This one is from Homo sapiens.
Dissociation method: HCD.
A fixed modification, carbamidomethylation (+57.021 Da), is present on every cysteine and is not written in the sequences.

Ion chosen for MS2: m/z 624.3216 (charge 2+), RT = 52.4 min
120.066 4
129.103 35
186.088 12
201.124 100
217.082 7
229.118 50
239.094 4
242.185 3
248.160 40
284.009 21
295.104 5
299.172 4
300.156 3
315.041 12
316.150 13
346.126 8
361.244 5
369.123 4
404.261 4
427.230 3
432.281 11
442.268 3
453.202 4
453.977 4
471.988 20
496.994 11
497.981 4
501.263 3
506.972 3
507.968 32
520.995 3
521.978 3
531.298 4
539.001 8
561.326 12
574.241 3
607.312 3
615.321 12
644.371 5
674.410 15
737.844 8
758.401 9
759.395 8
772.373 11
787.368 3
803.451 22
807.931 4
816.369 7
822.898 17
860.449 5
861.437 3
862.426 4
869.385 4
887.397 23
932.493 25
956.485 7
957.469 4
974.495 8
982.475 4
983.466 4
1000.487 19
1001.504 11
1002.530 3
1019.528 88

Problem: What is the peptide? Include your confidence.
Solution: DLSEELEALKT [99%]

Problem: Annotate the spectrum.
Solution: 201.124 = a2 | 1019.528 = y9 | 229.118 = b2 | 248.160 = y2 | 932.493 = y8 | 887.397 = b8 | 803.451 = y7 | 1000.487 = b9 | 674.410 = y6 | 316.150 = b3 | 561.326 = y5 | 615.321 = prec-H2O++ | 432.281 = y4 | 346.126 = internal SEE | 217.082 = internal SE | 816.369 = b7 | 361.244 = y3 | 982.475 = b9-H2O | 120.066 = y1 | 869.385 = b8-H2O | 242.185 = internal LK | 501.263 = y9-H2O++ | 574.241 = b5 | 442.268 = internal EALK

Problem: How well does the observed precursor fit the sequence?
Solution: The computed m/z is 624.3219; the error is therefore -0.5 ppm.

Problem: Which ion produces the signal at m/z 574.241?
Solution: m/z 574.241 is labelled b5, which refers to the first 5 residues (DLSEE), charge 1+.

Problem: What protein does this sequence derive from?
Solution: Myosin-10 (MYH10, P35580), residues 1143 to 1153.

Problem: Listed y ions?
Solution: y1, y2, y3, y4, y5, y6, y7, y8 and y9.